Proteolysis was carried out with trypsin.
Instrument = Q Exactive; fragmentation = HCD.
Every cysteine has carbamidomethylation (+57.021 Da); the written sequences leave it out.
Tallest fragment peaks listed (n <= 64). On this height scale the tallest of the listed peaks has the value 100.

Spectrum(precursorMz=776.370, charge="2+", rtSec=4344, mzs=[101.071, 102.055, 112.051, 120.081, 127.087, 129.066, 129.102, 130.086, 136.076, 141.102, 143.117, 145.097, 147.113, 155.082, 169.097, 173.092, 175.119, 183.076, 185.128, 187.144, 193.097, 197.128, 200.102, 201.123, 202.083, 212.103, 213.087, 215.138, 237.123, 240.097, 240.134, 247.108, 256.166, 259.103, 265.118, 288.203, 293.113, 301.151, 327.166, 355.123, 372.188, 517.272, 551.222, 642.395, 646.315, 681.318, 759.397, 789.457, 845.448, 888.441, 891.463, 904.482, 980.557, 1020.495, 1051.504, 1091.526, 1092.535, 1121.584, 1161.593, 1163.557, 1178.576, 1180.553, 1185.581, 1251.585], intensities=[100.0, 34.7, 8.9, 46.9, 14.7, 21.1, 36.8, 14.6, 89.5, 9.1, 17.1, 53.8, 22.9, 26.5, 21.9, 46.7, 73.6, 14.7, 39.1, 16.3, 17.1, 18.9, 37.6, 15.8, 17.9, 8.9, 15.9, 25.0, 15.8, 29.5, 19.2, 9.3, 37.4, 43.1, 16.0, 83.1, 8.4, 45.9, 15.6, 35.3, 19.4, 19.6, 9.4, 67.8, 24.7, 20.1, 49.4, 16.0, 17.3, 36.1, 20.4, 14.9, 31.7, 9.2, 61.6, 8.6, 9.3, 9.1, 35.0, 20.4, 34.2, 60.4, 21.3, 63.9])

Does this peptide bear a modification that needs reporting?
No, there is none to report.

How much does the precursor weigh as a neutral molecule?
1550.725 Da, which is the difference m/z − 1.00728 multiplied by 2.

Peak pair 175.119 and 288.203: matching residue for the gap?
The difference is 113.084, which corresponds to leucine or isoleucine (L/I), residue mass 113.084.

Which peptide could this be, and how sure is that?
* TAQAEYELENDLR: 0.99

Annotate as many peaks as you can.
101.07 -> immonium Q; 102.06 -> immonium E; 136.08 -> immonium Y; 145.10 -> a2; 155.08 -> b2-H2O; 173.09 -> b2; 175.12 -> y1; 200.10 -> int AQ; 265.12 -> int EY-CO; 288.20 -> y2; 293.11 -> int EY; 301.15 -> b3; 372.19 -> b4; 517.27 -> y4; 646.32 -> y5; 681.32 -> y11-H2O^2; 759.40 -> y6; 888.44 -> y7; 1051.50 -> y8; 1180.55 -> y9; 1251.59 -> y10

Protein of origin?
VDE lipocalin domain-containing protein (D9Q98_007391, A0A9D4TLC2), residues 359 to 371.